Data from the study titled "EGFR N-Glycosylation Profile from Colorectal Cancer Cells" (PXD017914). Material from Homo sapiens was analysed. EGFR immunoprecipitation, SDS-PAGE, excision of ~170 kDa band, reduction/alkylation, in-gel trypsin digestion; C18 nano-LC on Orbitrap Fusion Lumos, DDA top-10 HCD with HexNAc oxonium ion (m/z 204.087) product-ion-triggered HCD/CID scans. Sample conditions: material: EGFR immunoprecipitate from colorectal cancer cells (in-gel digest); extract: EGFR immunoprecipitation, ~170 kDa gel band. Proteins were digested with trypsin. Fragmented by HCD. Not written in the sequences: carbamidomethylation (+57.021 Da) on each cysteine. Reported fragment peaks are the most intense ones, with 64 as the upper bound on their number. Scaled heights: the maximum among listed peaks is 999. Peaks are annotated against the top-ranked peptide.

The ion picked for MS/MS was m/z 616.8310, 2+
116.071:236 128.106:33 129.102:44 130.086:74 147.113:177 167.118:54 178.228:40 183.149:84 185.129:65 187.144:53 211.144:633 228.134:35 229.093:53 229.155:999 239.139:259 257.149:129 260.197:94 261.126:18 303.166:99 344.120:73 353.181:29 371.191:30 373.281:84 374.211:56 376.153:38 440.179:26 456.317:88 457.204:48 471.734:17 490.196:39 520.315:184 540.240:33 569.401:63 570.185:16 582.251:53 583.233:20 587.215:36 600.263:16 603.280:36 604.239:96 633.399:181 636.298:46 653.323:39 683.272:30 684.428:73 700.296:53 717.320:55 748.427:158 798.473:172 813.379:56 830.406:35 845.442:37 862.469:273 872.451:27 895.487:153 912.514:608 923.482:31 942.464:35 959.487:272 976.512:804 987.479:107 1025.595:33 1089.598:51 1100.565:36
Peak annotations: {"y1": 147.11, "y2": 260.20, "y3": 373.28, "y4": 520.32, "y5": 633.40, "y6": 748.43, "y7": 862.47, "y8": 976.51, "y9": 1089.60, "b2": 257.15, "b3": 371.19, "b5": 600.26, "y1-18": 129.10, "y1-17": 130.09, "y4-64": 456.32, "y5-64": 569.40, "y6-64": 684.43, "y7-64": 798.47, "y7-17": 845.44, "y8-64": 912.51, "y8-17": 959.49, "y9-64": 1025.60, "b2-18": 239.14, "b3-18": 353.18, "b5-18": 582.25, "b5-17": 583.23, "a1": 116.07, "a2": 229.16, "LN internal": 228.13, "NN internal": 229.09, "IM(ox) internal": 261.13, "NND internal": 344.12, "IM(ox)L internal": 374.21, "DIM(ox) internal": 376.15, "LNND internal": 457.20, "NDIM(ox) internal": 490.20}
ID: (ac)-TLNNDIM(ox)LIK
How sure: favoured, 75%